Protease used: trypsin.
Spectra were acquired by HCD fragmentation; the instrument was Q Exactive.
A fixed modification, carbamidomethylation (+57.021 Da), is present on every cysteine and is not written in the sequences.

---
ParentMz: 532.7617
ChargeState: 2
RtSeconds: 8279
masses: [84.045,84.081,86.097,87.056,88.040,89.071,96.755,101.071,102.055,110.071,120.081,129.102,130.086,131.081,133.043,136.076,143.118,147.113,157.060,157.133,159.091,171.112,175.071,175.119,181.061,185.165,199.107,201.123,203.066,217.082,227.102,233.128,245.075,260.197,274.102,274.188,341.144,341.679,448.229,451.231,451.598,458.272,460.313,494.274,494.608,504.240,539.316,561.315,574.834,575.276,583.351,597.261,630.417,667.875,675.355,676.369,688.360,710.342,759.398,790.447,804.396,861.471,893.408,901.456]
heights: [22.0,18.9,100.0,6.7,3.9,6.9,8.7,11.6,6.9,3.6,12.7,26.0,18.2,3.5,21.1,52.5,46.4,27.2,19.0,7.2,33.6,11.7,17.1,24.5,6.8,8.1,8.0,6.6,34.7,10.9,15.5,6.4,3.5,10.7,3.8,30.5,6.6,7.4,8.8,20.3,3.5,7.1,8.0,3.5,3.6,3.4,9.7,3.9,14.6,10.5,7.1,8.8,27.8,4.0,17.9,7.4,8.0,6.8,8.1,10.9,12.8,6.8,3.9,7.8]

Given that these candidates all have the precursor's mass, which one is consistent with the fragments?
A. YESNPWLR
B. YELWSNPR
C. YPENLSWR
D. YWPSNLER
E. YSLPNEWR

Final answer: C, YPENLSWR. The number of matched b and y ions is 3 for A, 3 for B, 7 for C, 3 for D and 4 for E.

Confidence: 0.99
Explained peaks:
84.045	immonium E-H2O
86.097	immonium L/I
87.056	immonium N
102.055	immonium E
136.076	immonium Y
159.091	immonium W
175.119	y(1)
233.128	a(2)
341.144	internal-PEN
448.229	y(3)
451.231	y(7)^2
561.315	y(4)
675.355	y(5)
804.396	y(6)
901.456	y(7)
Likely co-fragmented peptide: AVSHSDIQALADDVR/3 at m/z 532.94, with b(2) 171.112, y(2) 274.188, y(4) 504.240, y(5) 575.276, b(6) 597.261, y(6) 688.360, b(7) 710.342, y(7) 759.398